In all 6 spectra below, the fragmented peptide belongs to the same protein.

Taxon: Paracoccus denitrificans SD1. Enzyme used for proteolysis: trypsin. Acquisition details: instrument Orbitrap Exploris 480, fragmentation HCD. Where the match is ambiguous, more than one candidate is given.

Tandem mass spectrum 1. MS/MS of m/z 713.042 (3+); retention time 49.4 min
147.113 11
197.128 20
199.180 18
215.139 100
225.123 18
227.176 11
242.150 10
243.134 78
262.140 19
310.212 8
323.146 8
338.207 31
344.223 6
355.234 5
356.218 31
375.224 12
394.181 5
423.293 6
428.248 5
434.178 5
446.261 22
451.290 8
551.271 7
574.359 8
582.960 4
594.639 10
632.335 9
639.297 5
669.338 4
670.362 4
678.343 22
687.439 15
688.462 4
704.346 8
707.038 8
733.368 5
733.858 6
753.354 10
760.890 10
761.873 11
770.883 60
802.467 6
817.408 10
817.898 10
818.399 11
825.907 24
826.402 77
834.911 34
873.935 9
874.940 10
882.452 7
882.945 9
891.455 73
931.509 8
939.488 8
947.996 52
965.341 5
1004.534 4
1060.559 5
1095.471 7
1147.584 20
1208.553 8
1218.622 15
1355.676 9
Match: ELLLQGQHASEEDLKAIDK 99%
Peak identities:
| m/z | ion |
|---|---|
| 147.113 | y1 |
| 262.140 | y2 |
| 375.224 | y3 |
| 446.261 | y4 |
| 574.359 | y5 |
| 687.439 | y6 |
| 344.223 | y6(2+) |
| 802.467 | y7 |
| 931.509 | y8 |
| 1060.559 | y9 |
| 1147.584 | y10 |
| 1218.622 | y11 |
| 1355.676 | y12 |
| 678.343 | y12(2+) |
| 770.883 | y14(2+) |
| 834.911 | y15(2+) |
| 891.455 | y16(2+) |
| 594.639 | y16(3+) |
| 947.996 | y17(2+) |
| 632.335 | y17(3+) |
| 1004.534 | y18(2+) |
| 243.134 | b2 |
| 356.218 | b3 |
| 428.248 | y4-H2O |
| 669.338 | y12-H2O(2+) |
| 733.368 | y13-H2O(2+) |
| 733.858 | y13-NH3(2+) |
| 761.873 | y14-H2O(2+) |
| 825.907 | y15-H2O(2+) |
| 826.402 | y15-NH3(2+) |
| 882.452 | y16-H2O(2+) |
| 882.945 | y16-NH3(2+) |
| 939.488 | y17-NH3(2+) |
| 225.123 | b2-H2O |
| 338.207 | b3-H2O |
| 451.290 | b4-H2O |
| 215.139 | a2 |
| 707.038 | p-H2O(3+) |
| 199.180 | LL-CO internal |
| 227.176 | LL internal |
| 242.150 | LQ internal |
| 323.146 | GQH internal |
| 355.234 | LLQ internal |
| 394.181 | GQHA internal |

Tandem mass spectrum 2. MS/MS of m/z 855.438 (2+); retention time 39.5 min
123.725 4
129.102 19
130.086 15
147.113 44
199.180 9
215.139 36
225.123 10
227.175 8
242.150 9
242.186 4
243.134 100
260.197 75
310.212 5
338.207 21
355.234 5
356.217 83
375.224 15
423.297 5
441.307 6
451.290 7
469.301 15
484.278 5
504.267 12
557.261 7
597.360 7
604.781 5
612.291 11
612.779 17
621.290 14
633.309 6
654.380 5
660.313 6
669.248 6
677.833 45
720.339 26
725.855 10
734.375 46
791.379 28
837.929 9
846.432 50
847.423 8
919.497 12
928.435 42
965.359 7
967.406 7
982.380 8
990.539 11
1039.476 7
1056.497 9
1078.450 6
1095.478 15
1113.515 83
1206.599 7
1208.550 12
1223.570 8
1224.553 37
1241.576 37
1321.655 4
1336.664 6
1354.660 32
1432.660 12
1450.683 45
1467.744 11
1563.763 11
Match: ELLLQGQHASEEDLK 99%
Peak identities:
| m/z | ion |
|---|---|
| 147.113 | y1 |
| 260.197 | y2 |
| 375.224 | y3 |
| 504.267 | y4 |
| 633.309 | y5 |
| 720.339 | y6 |
| 791.379 | y7 |
| 928.435 | y8 |
| 1056.497 | y9 |
| 1113.515 | y10 |
| 557.261 | y10(2+) |
| 1241.576 | y11 |
| 621.290 | y11(2+) |
| 1354.660 | y12 |
| 677.833 | y12(2+) |
| 1467.744 | y13 |
| 734.375 | y13(2+) |
| 243.134 | b2 |
| 356.217 | b3 |
| 469.301 | b4 |
| 597.360 | b5 |
| 654.380 | b6 |
| 919.497 | b8 |
| 990.539 | b9 |
| 1206.599 | b11 |
| 1450.683 | b13 |
| 1563.763 | b14 |
| 129.102 | y1-H2O |
| 130.086 | y1-NH3 |
| 242.186 | y2-H2O |
| 1039.476 | y9-NH3 |
| 1223.570 | y11-H2O |
| 1224.553 | y11-NH3 |
| 612.291 | y11-H2O(2+) |
| 612.779 | y11-NH3(2+) |
| 225.123 | b2-H2O |
| 338.207 | b3-H2O |
| 451.290 | b4-H2O |
| 1432.660 | b13-H2O |
| 215.139 | a2 |
| 441.307 | a4 |
| 846.432 | p-H2O(2+) |
| 199.180 | LL-CO internal |
| 227.175 | LL internal |
| 242.150 | LQ internal |
| 355.234 | LLQ internal |

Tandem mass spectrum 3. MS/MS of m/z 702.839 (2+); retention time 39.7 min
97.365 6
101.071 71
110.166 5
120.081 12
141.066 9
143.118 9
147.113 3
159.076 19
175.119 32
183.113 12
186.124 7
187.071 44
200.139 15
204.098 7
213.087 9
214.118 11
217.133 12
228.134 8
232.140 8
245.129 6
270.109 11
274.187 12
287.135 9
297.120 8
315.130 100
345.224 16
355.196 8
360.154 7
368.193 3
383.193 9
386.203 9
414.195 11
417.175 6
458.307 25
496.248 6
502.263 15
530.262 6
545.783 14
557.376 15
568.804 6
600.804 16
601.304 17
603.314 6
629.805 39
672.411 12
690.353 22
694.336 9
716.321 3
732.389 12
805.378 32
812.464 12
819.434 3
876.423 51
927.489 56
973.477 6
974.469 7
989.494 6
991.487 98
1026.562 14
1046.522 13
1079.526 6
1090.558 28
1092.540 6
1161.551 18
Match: GEQVDGM(+15.99)DVLAVR 99%
Peak identities:
| m/z | ion |
|---|---|
| 175.119 | y1 |
| 274.187 | y2 |
| 345.224 | y3 |
| 458.307 | y4 |
| 557.376 | y5 |
| 672.411 | y6 |
| 819.434 | y7 |
| 991.487 | y9 |
| 496.248 | y9(2+) |
| 1090.558 | y10 |
| 545.783 | y10(2+) |
| 187.071 | b2 |
| 315.130 | b3 |
| 414.195 | b4 |
| 812.464 | y8-CH4SO |
| 927.489 | y9-CH4SO |
| 973.477 | y9-H2O |
| 974.469 | y9-NH3 |
| 1026.562 | y10-CH4SO |
| 600.804 | y11-H2O(2+) |
| 297.120 | b3-H2O |
| 159.076 | a2 |
| 287.135 | a3 |
| 386.203 | a4 |
| 694.336 | p-NH3(2+) |
| 200.139 | QV-CO internal |
| 228.134 | QV internal |
| 101.071 | imm. Q |
| 601.304 | y11-H2O(2+)+i |

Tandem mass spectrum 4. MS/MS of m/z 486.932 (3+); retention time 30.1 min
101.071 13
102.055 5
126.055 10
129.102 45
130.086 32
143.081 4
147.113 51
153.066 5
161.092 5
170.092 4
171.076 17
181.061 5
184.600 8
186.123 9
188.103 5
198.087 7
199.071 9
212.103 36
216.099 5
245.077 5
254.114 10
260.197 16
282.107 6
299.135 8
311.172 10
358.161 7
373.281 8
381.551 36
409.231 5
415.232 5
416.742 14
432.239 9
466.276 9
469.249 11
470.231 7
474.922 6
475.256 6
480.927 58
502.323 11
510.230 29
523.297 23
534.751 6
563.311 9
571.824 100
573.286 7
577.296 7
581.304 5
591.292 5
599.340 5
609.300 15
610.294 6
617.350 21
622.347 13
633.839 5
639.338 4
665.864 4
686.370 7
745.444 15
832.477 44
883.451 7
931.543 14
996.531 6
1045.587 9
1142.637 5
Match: QSTPNVSKDELLK 99%
Peak identities:
| m/z | ion |
|---|---|
| 147.113 | y1 |
| 260.197 | y2 |
| 373.281 | y3 |
| 502.323 | y4 |
| 617.350 | y5 |
| 745.444 | y6 |
| 832.477 | y7 |
| 416.742 | y7(2+) |
| 931.543 | y8 |
| 466.276 | y8(2+) |
| 1045.587 | y9 |
| 523.297 | y9(2+) |
| 1142.637 | y10 |
| 571.824 | y10(2+) |
| 381.551 | y10(3+) |
| 622.347 | y11(2+) |
| 415.232 | y11(3+) |
| 665.864 | y12(2+) |
| 216.099 | b2 |
| 129.102 | y1-H2O |
| 130.086 | y1-NH3 |
| 599.340 | y5-H2O |
| 563.311 | y10-NH3(2+) |
| 198.087 | b2-H2O |
| 199.071 | b2-NH3 |
| 299.135 | b3-H2O |
| 510.230 | b5-H2O |
| 609.300 | b6-H2O |
| 470.231 | b9-H2O(2+) |
| 534.751 | b10-H2O(2+) |
| 591.292 | b11-H2O(2+) |
| 101.071 | a1 |
| 188.103 | a2 |
| 480.927 | p-H2O(3+) |
| 212.103 | PN internal |
| 245.077 | DE internal |
| 311.172 | PNV internal |
| 358.161 | DEL internal |
| 102.055 | imm. E |

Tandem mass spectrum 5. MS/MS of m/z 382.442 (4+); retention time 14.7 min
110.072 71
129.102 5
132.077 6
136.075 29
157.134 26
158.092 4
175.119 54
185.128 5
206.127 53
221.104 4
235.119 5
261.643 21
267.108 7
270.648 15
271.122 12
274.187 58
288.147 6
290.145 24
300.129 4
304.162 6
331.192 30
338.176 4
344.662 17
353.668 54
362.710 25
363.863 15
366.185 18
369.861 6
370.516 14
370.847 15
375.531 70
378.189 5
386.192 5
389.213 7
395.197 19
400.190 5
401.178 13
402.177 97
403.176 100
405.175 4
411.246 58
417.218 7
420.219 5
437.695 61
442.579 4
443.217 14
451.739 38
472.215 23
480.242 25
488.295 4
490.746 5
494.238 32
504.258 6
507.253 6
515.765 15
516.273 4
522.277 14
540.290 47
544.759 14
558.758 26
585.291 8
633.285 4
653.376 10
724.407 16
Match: MRDERDAIEHVR 99%
Peak identities:
| m/z | ion |
|---|---|
| 175.119 | y1 |
| 274.187 | y2 |
| 411.246 | y3 |
| 206.127 | y3(2+) |
| 540.290 | y4 |
| 270.648 | y4(2+) |
| 653.376 | y5 |
| 724.407 | y6 |
| 362.710 | y6(2+) |
| 420.219 | y7(2+) |
| 375.531 | y9(3+) |
| 288.147 | b2 |
| 403.176 | b3 |
| 344.662 | b5(2+) |
| 402.177 | b6(2+) |
| 437.695 | b7(2+) |
| 494.238 | b8(2+) |
| 558.758 | b9(2+) |
| 158.092 | y1-NH3 |
| 522.277 | y4-H2O |
| 261.643 | y4-H2O(2+) |
| 271.122 | b2-NH3 |
| 378.189 | p-NH3(4+) |
| 157.134 | AI-CO internal |
| 185.128 | AI internal |
| 267.108 | EH internal |
| 401.178 | RDE internal |
| 472.215 | ERDA internal |
| 110.072 | imm. H |

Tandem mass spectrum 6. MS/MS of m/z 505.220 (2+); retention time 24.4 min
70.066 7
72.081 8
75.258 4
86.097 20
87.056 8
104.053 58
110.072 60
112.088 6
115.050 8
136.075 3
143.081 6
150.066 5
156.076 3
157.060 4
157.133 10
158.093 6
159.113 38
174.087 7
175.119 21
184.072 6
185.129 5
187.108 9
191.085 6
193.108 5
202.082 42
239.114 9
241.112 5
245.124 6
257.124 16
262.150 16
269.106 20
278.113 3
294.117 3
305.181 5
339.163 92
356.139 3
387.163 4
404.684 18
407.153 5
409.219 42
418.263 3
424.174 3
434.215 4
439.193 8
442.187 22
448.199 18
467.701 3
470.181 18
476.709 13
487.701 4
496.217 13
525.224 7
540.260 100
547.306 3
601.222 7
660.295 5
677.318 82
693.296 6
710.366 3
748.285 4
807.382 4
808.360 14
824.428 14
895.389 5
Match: GGSMHMFSR 99%
Peak identities:
| m/z | ion |
|---|---|
| 175.119 | y1 |
| 262.150 | y2 |
| 409.219 | y3 |
| 540.260 | y4 |
| 677.318 | y5 |
| 339.163 | y5(2+) |
| 808.360 | y6 |
| 404.684 | y6(2+) |
| 895.389 | y7 |
| 448.199 | y7(2+) |
| 476.709 | y8(2+) |
| 115.050 | b2 |
| 202.082 | b3 |
| 470.181 | b5 |
| 601.222 | b6 |
| 748.285 | b7 |
| 158.093 | y1-NH3 |
| 245.124 | y2-NH3 |
| 660.295 | y5-NH3 |
| 439.193 | y7-H2O(2+) |
| 467.701 | y8-H2O(2+) |
| 184.072 | b3-H2O |
| 87.056 | a2 |
| 174.087 | a3 |
| 442.187 | a5 |
| 496.217 | p-H2O(2+) |
| 241.112 | MH-CO internal |
| 269.106 | MH internal |
| 356.139 | SMH internal |
| 104.053 | imm. M |
| 110.072 | imm. H |
| 112.088 | imm. R-NH3 |

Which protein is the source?
Pyruvate dehydrogenase E1 component subunit alpha (pdhA, A1B8W4).

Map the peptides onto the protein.
QSTPNVSKDELLK (9-21), GGSMHMFSR (108-116), GEQVDGMDVLAVR (213-225), MRDERDAIEHVR (271-282), ELLLQGQHASEEDLK (283-297), ELLLQGQHASEEDLKAIDK (283-301).

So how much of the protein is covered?
66 of the 343 residues, or 19%.